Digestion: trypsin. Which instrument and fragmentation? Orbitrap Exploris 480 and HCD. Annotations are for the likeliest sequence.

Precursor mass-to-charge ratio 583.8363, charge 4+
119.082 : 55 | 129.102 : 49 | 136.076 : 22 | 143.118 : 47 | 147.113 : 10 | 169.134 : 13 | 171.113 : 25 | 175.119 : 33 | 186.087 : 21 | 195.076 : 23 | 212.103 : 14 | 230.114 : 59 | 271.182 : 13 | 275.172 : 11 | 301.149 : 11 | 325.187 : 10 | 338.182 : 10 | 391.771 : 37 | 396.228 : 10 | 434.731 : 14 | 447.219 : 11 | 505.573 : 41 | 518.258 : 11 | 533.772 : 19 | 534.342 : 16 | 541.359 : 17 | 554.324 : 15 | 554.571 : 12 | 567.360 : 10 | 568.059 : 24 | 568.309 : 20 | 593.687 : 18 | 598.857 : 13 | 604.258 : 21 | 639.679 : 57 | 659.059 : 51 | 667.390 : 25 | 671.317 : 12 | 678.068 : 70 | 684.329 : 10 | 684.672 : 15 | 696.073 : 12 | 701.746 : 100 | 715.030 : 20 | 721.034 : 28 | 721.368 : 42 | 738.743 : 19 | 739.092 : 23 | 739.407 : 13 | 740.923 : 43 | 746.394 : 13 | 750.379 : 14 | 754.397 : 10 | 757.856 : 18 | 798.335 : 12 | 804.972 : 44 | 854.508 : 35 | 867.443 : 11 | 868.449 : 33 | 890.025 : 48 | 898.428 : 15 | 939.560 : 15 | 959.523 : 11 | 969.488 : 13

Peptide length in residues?
21 residues.

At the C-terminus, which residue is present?
Residue: arginine (R).

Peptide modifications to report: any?
No modifications to list.

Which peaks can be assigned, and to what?
143.12: internal VA-CO
171.11: internal VA
175.12: y1
212.10: b2-H2O
230.11: b2
271.18: y4++
301.15: b3
325.19: internal AGPV
391.77: y6++
534.34: y9++
541.36: y4
593.69: y15+++
598.86: y10++
659.06: y17+++
667.39: y11++
678.07: y18+++
701.75: y19+++
740.92: y12++
804.97: y13++
854.51: y14++
890.03: y15++
939.56: y16++

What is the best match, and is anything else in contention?
TQAGPVAVKFHEGIDIKPLRR
Reliability: confident

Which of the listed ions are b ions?
b2 and b3.